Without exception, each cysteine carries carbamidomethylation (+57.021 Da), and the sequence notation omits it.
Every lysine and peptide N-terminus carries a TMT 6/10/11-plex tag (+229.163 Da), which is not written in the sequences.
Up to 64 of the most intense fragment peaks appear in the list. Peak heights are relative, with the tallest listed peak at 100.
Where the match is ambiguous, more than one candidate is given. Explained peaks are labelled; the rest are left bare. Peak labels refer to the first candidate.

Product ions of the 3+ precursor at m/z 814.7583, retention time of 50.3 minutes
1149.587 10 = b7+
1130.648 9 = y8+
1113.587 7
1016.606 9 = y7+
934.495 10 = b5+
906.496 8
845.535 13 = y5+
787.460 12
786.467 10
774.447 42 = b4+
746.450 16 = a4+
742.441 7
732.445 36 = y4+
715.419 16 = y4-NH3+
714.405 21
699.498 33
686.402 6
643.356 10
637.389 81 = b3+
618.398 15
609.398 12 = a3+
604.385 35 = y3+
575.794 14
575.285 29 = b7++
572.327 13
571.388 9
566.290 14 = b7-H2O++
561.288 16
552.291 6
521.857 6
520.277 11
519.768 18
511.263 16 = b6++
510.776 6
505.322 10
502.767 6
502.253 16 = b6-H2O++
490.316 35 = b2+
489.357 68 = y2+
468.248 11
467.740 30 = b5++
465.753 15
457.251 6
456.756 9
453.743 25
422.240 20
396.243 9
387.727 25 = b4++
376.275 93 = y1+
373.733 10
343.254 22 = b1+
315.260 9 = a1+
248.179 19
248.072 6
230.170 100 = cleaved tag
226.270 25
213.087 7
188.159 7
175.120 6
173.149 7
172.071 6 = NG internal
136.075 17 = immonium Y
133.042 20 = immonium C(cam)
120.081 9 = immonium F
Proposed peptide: LFFHCSQYNGNLQDLK
Conf.: 0.99
Runners-up: n/a
PTMs: only the fixed ones
Calculated monoisotopic mass: 2441.2567 Da
Intensity explained: 65%
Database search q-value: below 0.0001
Protein match: Cold shock domain-containing protein E1 (CSDE1, O75534)
Residues: 49-64
Order not fixed by the main ion series: G10-N11

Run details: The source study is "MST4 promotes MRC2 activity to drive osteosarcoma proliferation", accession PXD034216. Sample species: Homo sapiens. Sample conditions: strain: SaOS-2; material: osteosarcoma cells; tmt mix: MST4 overexpression and empty vector control, three replicates each. The sample was digested using trypsin. Spectra from Orbitrap Fusion, fragmentation method HCD.